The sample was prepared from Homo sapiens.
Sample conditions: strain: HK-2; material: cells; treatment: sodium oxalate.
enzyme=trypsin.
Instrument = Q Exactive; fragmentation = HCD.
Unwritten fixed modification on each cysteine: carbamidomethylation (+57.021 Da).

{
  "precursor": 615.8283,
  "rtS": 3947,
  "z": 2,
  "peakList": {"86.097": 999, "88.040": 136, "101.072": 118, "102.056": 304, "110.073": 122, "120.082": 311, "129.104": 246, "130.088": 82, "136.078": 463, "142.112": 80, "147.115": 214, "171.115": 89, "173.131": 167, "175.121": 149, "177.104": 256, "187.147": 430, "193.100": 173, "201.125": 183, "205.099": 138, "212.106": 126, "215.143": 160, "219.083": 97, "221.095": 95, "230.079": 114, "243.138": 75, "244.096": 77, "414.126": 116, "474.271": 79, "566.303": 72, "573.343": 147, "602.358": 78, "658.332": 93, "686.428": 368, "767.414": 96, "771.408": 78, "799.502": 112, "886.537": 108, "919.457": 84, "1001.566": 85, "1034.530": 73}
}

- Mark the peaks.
  imm(L/I) = 86.10, y6 = 686.43, y1 = 175.12, y5 = 573.34, a1 = 88.04, b4-18 = 414.13, b2 = 230.08, y7 = 799.50, y8 = 886.54, y9 = 1001.57, y4 = 474.27

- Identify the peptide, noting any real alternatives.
  DNDSILVDAIR
Confidence in the match: secure

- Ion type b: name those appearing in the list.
  b2.